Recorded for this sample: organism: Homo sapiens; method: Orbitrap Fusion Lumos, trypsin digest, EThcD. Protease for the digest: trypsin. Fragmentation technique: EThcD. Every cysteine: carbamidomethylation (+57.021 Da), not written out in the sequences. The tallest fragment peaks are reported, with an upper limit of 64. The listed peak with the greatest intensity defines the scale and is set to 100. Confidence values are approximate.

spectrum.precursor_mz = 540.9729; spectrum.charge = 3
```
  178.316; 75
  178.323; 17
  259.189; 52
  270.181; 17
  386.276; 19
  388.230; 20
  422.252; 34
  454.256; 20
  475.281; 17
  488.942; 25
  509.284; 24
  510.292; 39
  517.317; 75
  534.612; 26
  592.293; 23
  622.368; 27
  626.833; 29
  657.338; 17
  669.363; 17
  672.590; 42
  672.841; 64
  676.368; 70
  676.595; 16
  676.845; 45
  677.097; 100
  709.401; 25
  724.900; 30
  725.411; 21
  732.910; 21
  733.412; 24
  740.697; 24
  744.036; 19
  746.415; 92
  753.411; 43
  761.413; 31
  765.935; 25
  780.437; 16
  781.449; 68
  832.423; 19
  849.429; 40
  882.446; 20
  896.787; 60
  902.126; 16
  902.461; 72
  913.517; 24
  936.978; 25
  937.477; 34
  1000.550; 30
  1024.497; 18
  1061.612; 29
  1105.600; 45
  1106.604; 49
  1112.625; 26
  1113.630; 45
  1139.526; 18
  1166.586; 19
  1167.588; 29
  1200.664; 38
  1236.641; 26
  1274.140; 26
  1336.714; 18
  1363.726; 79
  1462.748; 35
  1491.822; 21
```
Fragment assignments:
y11++ 626.833
y12++ +V 676.368
y13++ +I 732.910
y13+++ 488.942
y14++ +G 761.413
z2 +KK 259.189
z3 +Y 422.252
z4 +S 509.284
z5 +I 622.368
z6 +S 709.401
z7 +A 780.437
z10 +DPI 1105.600
z11 +M 1236.641
z13++ +IV 724.900
z14++ +G 753.411
b3 +VGI 270.181
c4 386.276
c5 +M 517.317
c9 913.517
c10 +S 1000.550
c11 +I 1113.630
c12 +S 1200.664
c13 +Y 1363.726
c14 +K 1491.822
c14++ 746.415
z4+H 510.292
z7+H 781.449
z10+H 1106.604
z12+H 1336.714
c11-H 1112.625
y13++ M+1 733.412
Candidates:
#1 VGIVMDPIASISYKK - 0.99
Theoretical neutral mass: 1619.8957 Da | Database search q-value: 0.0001 | Neutral mass: 1619.897 Da | Order not shown by the fragments: D6-I8